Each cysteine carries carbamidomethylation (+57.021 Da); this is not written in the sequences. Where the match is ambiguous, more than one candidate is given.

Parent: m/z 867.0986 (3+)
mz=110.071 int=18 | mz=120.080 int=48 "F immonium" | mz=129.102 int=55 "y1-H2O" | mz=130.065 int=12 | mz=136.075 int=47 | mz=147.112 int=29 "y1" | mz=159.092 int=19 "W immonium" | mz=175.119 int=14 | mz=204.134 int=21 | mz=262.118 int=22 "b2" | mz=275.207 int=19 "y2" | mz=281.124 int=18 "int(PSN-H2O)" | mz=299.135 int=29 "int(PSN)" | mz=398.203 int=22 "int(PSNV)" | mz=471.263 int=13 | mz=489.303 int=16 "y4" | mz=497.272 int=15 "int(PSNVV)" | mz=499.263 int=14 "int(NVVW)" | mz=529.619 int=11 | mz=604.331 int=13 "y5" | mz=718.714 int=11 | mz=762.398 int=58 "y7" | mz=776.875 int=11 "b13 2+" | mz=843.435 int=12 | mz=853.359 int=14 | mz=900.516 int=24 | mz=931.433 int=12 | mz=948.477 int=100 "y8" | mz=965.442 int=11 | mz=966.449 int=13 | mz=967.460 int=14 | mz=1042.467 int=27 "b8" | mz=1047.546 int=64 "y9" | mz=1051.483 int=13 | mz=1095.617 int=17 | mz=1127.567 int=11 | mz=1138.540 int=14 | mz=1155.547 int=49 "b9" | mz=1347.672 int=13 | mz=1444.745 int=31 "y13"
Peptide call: FNFKEFDNLPSNVVWGTDVDKK
Confidence: very strong
Mods: none; Mass error: -0.6 ppm; Explained intensity: 68%; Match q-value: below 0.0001; Measured neutral mass: 2598.274 Da; Residues whose order the peaks leave open: F1-N2, F3-N8, P10-V13, G16-T17, V19-D20

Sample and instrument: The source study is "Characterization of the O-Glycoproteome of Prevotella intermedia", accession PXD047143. Species sampled: Prevotella intermedia ATCC 25611 = DSM 20706. Conditions of this sample: strain: ATCC 25611. The digesting enzyme was trypsin. Acquired on Orbitrap Fusion Lumos.